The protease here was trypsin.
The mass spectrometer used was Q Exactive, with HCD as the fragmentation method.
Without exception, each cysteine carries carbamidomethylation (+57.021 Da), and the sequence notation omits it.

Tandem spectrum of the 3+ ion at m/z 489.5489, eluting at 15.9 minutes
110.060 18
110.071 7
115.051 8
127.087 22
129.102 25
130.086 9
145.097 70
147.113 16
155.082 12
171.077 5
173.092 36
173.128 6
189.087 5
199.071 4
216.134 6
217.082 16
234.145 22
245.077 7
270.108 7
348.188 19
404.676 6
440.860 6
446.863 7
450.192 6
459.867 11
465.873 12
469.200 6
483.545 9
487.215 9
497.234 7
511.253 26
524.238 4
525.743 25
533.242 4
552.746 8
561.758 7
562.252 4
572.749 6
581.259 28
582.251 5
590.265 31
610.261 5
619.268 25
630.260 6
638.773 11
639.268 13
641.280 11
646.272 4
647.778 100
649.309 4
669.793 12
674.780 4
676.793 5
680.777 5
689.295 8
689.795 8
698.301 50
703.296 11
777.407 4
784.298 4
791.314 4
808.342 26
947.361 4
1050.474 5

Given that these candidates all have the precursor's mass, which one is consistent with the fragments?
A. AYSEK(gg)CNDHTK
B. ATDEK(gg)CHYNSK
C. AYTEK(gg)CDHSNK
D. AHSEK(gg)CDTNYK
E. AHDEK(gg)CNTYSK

Chosen: B (ATDEK(gg)CHYNSK). b and y ions matched: 2 for A, 12 for B, 3 for C, 2 for D and 3 for E.

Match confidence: 99%
Fragment assignments:
* 110.071 = imm. H
* 129.102 = y1-H2O
* 130.086 = y1-NH3
* 145.097 = a2
* 147.113 = y1
* 155.082 = b2-H2O
* 173.092 = b2
* 189.087 = int(TD-CO)
* 199.071 = int(TD-H2O)
* 216.134 = y2-H2O
* 217.082 = int(TD)
* 234.145 = y2
* 245.077 = int(DE)
* 270.108 = b3-H2O
* 348.188 = y3
* 404.676 = y6^2
* 465.873 = y10^3
* 483.545 = prec-H2O^3
* 487.215 = int(DEK(gg))
* 511.253 = y4
* 525.743 = y7^2
* 581.259 = y8-H2O^2
* 590.265 = y8^2
* 638.773 = y9-H2O^2
* 639.268 = y9-NH3^2
* 647.778 = y9^2
* 689.295 = y10-H2O^2
* 689.795 = y10-NH3^2
* 698.301 = y10^2
* 703.296 = int(K(gg)CHY)
* 791.314 = y6-NH3
* 808.342 = y6
* 1050.474 = y7